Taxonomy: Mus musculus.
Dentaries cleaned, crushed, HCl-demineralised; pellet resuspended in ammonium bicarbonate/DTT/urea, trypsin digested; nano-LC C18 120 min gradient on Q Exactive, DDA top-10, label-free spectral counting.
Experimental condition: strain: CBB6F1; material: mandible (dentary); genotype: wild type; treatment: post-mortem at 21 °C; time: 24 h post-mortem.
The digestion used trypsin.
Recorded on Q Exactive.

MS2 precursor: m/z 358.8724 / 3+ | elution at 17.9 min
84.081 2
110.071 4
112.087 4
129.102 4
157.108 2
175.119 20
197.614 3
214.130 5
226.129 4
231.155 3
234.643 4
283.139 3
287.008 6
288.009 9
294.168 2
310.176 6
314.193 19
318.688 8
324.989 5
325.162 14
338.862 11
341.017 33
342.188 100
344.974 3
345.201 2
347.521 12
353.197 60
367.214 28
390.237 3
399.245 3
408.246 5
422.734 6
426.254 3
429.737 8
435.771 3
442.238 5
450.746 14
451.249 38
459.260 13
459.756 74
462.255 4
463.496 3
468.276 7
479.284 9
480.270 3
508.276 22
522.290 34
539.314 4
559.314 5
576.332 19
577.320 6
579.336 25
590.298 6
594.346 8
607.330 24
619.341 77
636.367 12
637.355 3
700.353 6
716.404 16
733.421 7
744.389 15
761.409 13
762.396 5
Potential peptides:
#1 RGQPPAHRR	high, 99%
Modified residues: none
Theoretical neutral mass: 1073.5955 Da
Intensity explained: 72%
Bond coverage: 8 of 8
Annotation: 110.071 (imm. H) | 112.087 (imm. R-NH3) | 157.108 (y1-H2O) | 175.119 (y1) | 214.130 (b2) | 226.129 (y3-NH3^2) | 234.643 (y3^2) | 283.139 (GQP internal) | 294.168 (HR internal) | 310.176 (y5-NH3^2) | 314.193 (a3) | 318.688 (y5^2) | 325.162 (b3-NH3) | 342.188 (b3) | 353.197 (precursor-NH3^3) | 367.214 (y6^2) | 422.734 (y7-NH3^2) | 442.238 (b8-NH3^2) | 450.746 (b8^2) | 451.249 (y3-NH3) | 459.756 (y8^2) | 462.255 (PAHR internal) | 468.276 (y3) | 522.290 (y4-NH3) | 539.314 (y4) | 579.336 (a6) | 590.298 (b6-NH3) | 607.330 (b6) | 619.341 (y5-NH3) | 636.367 (y5) | 733.421 (y6) | 744.389 (b7)